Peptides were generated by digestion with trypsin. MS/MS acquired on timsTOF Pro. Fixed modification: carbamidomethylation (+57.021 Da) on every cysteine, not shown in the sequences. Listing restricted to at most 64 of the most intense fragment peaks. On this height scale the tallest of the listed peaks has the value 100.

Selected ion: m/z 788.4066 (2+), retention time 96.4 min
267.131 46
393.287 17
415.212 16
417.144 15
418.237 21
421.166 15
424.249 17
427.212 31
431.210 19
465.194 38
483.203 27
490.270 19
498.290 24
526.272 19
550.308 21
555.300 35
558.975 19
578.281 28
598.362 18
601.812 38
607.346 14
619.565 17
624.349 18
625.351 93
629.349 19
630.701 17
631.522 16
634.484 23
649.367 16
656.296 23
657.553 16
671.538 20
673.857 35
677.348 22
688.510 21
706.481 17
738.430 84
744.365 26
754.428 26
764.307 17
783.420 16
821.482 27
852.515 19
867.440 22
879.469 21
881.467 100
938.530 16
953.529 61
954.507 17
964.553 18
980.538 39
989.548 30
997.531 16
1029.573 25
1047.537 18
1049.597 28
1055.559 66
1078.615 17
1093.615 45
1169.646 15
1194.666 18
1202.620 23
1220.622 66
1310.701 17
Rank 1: GGQLPLTDVVITDTF, probability 0.90
Formula: C71H114N16O24 | Theoretical neutral mass: 1574.8192 Da | Explained intensity: 36% | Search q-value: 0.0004 | Neutral mass: 1574.799 Da
Peak labels:
- b9, 881.467
- PLTDVV internal, 625.351
- y11, 1220.622
- y2, 267.131
- b11, 1093.615
- b10, 980.538
- y4-18, 465.194
- PLTD internal, 427.212
- y5-18, 578.281
- y4, 483.203
- y11-18, 1202.620
- y6-18, 677.348
- ITDT internal, 431.210
- b12, 1194.666
- b7-18, 649.367
- TDVV internal, 415.212